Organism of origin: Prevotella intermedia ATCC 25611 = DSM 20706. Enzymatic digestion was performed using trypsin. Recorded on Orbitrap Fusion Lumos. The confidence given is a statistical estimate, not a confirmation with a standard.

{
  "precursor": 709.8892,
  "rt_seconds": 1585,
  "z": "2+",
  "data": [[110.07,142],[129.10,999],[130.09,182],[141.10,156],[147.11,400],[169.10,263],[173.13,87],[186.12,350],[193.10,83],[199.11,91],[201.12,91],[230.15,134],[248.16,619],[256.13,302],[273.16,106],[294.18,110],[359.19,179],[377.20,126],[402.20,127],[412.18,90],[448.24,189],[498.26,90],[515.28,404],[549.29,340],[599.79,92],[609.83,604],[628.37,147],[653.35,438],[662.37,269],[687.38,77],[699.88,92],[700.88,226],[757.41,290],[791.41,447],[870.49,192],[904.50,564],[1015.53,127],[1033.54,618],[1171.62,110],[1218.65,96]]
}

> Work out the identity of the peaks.
147.11: y1 +K, 248.16: y2 +T, 377.20: y3 +E, 448.24: y4 +A, 549.29: y5 +T, 662.37: y6 +I, 791.41: y7 +E, 904.50: y8 +I, 1033.54: y9 +E, 1218.65: y10 +K[Carbamidomethyl], 609.83: y10^2, 653.35: y11^2 +S, 201.12: b2 +LS, 515.28: b4 +K[Carbamidomethyl]E, 628.37: b5 +I, 757.41: b6 +E, 870.49: b7 +I, 1171.62: b10 +TAE, 129.10: y1-H2O, 130.09: y1-NH3, 230.15: y2-H2O, 359.19: y3-H2O, 1015.53: y9-H2O, 498.26: b4-NH3, 173.13: a2, 700.88: parent-H2O^2, 273.16: SK[Carbamidomethyl] internal, 402.20: SK[Carbamidomethyl]E internal

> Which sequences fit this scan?
LSK[Carbamidomethyl]EIEITAETK
Chance of being right: 0.90